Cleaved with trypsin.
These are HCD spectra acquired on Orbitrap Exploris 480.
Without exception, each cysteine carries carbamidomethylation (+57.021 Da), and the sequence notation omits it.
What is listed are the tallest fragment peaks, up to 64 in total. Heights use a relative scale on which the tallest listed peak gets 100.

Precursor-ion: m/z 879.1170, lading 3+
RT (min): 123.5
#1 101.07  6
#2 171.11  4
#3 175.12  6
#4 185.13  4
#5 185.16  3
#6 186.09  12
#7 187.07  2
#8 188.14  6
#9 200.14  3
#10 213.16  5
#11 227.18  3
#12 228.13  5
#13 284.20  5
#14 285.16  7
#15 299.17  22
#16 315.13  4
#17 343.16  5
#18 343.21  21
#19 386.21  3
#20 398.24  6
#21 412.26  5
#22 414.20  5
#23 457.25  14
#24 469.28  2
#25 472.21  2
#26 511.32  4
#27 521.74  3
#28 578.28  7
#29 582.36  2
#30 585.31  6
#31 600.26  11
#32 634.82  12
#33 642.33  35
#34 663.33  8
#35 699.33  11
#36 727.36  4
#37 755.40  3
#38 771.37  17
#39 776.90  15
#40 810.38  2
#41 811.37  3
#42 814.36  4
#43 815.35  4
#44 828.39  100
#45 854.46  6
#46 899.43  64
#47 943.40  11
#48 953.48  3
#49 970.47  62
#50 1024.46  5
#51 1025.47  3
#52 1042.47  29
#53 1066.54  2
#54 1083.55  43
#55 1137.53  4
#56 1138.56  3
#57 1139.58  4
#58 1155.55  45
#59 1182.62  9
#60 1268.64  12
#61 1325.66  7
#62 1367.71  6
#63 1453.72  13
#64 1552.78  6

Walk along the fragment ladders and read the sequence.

The precursor, m/z 879.1170 with charge state 3+, has neutral mass 2634.329 Da.

y ladder, starting at 19.018 for water plus a proton, read from the C-terminus:
y1 175.12: +156.10 = R
y3 343.21: +168.09 = maybe A + P; order not shown
y4 457.25: +114.04 = N
y5 585.31: +128.06 = Q
y6 642.33: +57.02 = G
y7 771.37: +129.04 = E
y8 828.39: +57.02 = G
y9 899.43: +71.04 = A
y10 970.47: +71.04 = A
y11 1083.55: +113.08 = L/I
y12 1182.62: +99.07 = V
y14 1367.71: +185.09 = maybe A + N, or G + Q; order not shown
Last y ion to whole peptide (MH+): 1267.63 = an unread stretch

b ions in order from the N-terminus, measured from a proton (1.007):
b ion 228.13: +227.12 = maybe A + R, or L/I + N, or Q + V; order not shown
b ion 343.16: +115.03 = D
b ion 414.20: +71.04 = A
b ion 600.26: +186.06 = maybe W, or A + D, or E + G; order not shown
b ion 699.33: +99.07 = V
b ion 814.36: +115.03 = D
b ion 943.40: +129.04 = E
b ion 1042.47: +99.07 = V
b ion 1155.55: +113.08 = L/I
b ion 1268.64: +113.09 = L/I
b ion 1325.66: +57.02 = G
b ion 1453.72: +128.06 = Q
b ion 1552.78: +99.06 = V

These singly charged ions give only part of the sequence: [227.12 Da]DA[186.06 Da]VDEVLLGQVLAAGEGQN[168.09 Da]R. Leu and Ile weigh the same, so both are written L.

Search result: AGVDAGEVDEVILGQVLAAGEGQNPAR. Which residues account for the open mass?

- AGV: calculated 227.127, observed 227.12
- GE: calculated 186.064, observed 186.06
- PA: calculated 168.090, observed 168.09
Total: 2634.325 Da calculated, 2634.329 Da from the precursor.

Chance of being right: 99%
Ions assigned: {"175.12": "y1", "343.21": "y3", "457.25": "y4", "585.31": "y5", "642.33": "y6", "771.37": "y7", "828.39": "y8", "899.43": "y9", "970.47": "y10", "1083.55": "y11", "1182.62": "y12", "1367.71": "y14", "228.13": "b3", "343.16": "b4", "414.20": "b5", "600.26": "b7", "699.33": "b8", "814.36": "b9", "943.40": "b10", "1042.47": "b11", "1155.55": "b12", "1268.64": "b13", "1325.66": "b14", "1453.72": "b15", "1552.78": "b16", "810.38": "y8-18", "811.37": "y8-17", "1066.54": "y11-17", "1024.46": "b11-18", "1137.53": "b12-18", "101.07": "a2", "200.14": "a3", "386.21": "a5", "171.11": "internal LG", "185.13": "internal LA", "185.16": "internal VI-28", "186.09": "internal GQ", "187.07": "internal DA", "213.16": "internal VI", "227.18": "internal IL", "284.20": "internal ILG", "285.16": "internal GQV", "299.17": "internal LGQ", "315.13": "internal EGQ", "398.24": "internal LGQV", "412.26": "internal ILGQ"}